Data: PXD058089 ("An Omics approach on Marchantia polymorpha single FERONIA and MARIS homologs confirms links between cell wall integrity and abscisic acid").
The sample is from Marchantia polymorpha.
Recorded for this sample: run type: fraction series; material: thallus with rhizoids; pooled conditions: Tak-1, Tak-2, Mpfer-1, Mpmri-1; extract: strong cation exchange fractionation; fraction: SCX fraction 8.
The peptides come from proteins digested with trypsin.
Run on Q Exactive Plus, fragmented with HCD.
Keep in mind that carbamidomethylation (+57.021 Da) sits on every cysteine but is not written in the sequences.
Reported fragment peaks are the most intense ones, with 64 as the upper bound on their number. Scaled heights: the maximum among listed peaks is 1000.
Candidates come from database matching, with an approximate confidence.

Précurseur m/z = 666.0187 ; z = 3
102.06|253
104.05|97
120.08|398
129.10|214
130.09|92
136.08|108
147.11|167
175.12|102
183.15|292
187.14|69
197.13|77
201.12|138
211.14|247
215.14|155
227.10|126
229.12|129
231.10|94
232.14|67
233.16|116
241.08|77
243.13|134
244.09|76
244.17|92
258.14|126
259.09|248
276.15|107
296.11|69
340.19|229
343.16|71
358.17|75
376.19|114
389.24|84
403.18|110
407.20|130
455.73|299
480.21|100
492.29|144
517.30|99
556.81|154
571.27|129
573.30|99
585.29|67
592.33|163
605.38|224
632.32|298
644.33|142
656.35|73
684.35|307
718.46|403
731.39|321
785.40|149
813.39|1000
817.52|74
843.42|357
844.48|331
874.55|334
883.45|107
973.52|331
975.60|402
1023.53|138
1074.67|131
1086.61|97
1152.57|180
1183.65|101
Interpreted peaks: y1 +K (147.11), y2 +E (276.15), y3 +I (389.24), y4 +Q (517.30), y5 +D (632.32), y6 +V (731.39), y7 +L (844.48), y8 +E (973.52), y9 +L (1086.61), y10 +P (1183.65), y10²⁺ (592.33), b3 +MDR (403.18), b5 +PA (571.27), b6 +L (684.35), b7 +E (813.39), b7²⁺ (407.20), b8²⁺ +P (455.73), b9 +L (1023.53), b10 +E (1152.57), y1-H2O (129.10), y1-NH3 (130.09), y2-H2O (258.14), a6 (656.35), a7 (785.40), int(PL-CO) (183.15), int(PL) (211.14), int(LE-CO) (215.14), int(EP) (227.10), int(LE) (243.13), int(DQ) (244.09), int(LEP) (340.19), int(VDQ) (343.16), imm. E (102.06), imm. M (104.05)
Match: MDRPALEPLELVDQIEK - secure
Elemental formula: C87H146N22O29S
Precursor error: -0.2 ppm
Intensity explained: 59%
Cleavages seen: 13 of 16
From protein: Tr-type G domain-containing protein (AXG93_1054s1550, A0A176WMT1)
Position in protein: 289-305
Neutral mass: 1995.034 Da
Stretches of unproven order: M1-R3, P4-A5
Likely interfering peptide: EEVTGVILFIGR [z=2] - y1 (175.12), y2 (232.14), b2 (259.09), y4 (492.29), y5 (605.38), y6 (718.46), y8 (874.55), y9 (975.60), y10 (1074.67)